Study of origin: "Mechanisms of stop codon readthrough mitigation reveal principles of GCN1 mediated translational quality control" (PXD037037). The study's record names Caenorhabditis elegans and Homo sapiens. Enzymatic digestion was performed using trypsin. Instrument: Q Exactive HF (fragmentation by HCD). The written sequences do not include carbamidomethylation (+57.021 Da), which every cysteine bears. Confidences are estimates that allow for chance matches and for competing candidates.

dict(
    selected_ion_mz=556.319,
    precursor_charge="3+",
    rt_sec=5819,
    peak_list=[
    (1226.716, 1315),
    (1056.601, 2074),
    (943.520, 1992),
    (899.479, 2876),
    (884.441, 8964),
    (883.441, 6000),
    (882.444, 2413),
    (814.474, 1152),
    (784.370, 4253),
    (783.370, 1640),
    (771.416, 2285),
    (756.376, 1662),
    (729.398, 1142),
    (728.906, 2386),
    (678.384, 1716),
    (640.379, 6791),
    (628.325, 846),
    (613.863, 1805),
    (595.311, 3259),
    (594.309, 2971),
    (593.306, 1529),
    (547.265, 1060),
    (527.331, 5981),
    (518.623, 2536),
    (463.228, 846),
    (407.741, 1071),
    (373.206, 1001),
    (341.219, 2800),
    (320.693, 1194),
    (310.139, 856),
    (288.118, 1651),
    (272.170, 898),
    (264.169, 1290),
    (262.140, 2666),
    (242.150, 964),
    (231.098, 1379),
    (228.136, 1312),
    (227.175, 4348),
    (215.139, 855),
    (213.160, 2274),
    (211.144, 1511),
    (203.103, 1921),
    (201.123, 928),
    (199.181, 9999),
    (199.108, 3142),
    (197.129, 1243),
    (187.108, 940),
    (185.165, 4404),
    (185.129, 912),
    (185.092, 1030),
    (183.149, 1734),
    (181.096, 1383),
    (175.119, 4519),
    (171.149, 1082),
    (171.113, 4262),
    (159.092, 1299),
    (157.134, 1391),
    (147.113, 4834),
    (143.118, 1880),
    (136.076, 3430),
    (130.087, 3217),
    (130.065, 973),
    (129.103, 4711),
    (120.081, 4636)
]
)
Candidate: IPTEGLIESRPVIDK
Estimated probability: 0.99
Mods: none
Calculated mass: 1665.9301 Da
Backbone bonds with an ion: 9 of 14
From protein: Proteasome component Ecm29 N-terminal domain-containing protein (ecps-1, Q18983)
Observed mass: 1665.935 Da
Order taken from the database: G5-L6, S9-I13
Peak annotations: 147.113 -> y1+ | 262.140 -> y2+ | 814.474 -> y7+ | 407.741 -> y7++ | 943.520 -> y8+ | 1056.601 -> y9+ | 1226.716 -> y11+ | 613.863 -> y11++ | 678.384 -> y12++ | 728.906 -> y13++ | 518.623 -> y14+++ | 211.144 -> b2+ | 129.103 -> y1-H2O+ | 130.087 -> y1-NH3+ | 183.149 -> a2+